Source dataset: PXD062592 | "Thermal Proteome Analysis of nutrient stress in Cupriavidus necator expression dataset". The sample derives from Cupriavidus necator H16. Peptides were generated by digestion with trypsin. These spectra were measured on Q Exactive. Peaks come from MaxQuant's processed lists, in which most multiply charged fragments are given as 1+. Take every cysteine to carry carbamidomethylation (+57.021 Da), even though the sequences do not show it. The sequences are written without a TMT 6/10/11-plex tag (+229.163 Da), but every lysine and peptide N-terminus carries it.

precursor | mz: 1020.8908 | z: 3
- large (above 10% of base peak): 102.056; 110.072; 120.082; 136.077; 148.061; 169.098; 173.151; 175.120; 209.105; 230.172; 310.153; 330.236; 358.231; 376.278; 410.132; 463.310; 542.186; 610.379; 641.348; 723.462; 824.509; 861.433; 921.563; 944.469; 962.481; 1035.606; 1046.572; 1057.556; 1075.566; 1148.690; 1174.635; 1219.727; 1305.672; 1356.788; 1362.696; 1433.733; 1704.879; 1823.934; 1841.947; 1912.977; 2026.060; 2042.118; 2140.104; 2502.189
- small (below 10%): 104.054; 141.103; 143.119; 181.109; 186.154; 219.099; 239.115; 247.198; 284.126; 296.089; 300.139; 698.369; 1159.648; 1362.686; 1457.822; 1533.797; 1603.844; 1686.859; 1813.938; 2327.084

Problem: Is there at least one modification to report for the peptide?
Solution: No modifications to list.

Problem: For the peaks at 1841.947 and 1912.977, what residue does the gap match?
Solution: For a gap of 71.030, the match is alanine (A), with residue mass 71.037.

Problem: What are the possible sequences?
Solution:
* QPADGYTIVMGAVATHAINPTLFSK - very strong, 99%

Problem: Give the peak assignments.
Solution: M immonium at 104.054, H immonium at 110.072, F immonium at 120.082, Y immonium at 136.077, internal PA-CO at 141.103, internal PA at 169.098, internal HA-CO at 181.109, internal HA at 209.105, whole tag at 230.172, internal TH at 239.115, internal PAD at 284.126, internal ATH at 310.153, a1 at 330.236, b1 at 358.231, y1 at 376.278, y2 at 463.310, y3 at 610.379, b4 at 641.348, b5 at 698.369, y4 at 723.462, y5 at 824.509, b6 at 861.433, y6 at 921.563, b7-H2O at 944.469, b7 at 962.481, y7 at 1035.606, b8-H2O at 1057.556, b8 at 1075.566, y8 at 1148.690, b9 at 1174.635, y9 at 1219.727, b10 at 1305.672, y10 at 1356.788, b11 at 1362.696, b12 at 1433.733, b14 at 1603.844, b15 at 1704.879, b16-H2O at 1823.934, b16 at 1841.947, b17 at 1912.977, b18 at 2026.060, b19 at 2140.104